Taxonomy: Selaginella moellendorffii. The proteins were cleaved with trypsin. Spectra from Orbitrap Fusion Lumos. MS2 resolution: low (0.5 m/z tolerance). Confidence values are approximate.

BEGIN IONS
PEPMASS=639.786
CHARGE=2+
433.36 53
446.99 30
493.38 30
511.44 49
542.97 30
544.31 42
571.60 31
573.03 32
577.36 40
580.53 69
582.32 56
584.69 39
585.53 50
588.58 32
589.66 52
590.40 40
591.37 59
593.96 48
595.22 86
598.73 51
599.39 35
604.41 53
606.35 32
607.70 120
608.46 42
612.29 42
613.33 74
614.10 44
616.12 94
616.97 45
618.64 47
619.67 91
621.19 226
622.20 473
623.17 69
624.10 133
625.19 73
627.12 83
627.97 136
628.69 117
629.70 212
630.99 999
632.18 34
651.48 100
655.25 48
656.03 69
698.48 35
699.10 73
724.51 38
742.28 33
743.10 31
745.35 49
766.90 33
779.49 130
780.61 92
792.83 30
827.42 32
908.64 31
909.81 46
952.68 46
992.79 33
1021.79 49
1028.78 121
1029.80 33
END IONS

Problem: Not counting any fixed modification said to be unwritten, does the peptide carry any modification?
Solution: Yes, it bears oxidation on M7.

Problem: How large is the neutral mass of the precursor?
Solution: First m/z − 1.00728, then × 2: 1277.557 Da.

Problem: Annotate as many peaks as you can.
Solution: y3+ +EER at 433.36, y5+ +AM[Oxidation] at 651.48, y6+ +Q at 779.49, y7+ +E at 908.64, parent-H2O++ at 630.99

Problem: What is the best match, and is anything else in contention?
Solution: QELEQAM[Oxidation]EER
Confidence: 0.99

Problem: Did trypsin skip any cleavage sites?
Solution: Missed sites: 0.

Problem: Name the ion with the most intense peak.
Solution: Assignment for m/z 630.99: parent-H2O++, i.e. the whole peptide after loss of water.

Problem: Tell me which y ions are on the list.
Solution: y3, y5, y6 and y7.

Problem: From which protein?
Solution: Uncharacterized protein GBF_1 (GBF_1, D8TB33), residues 48 to 57.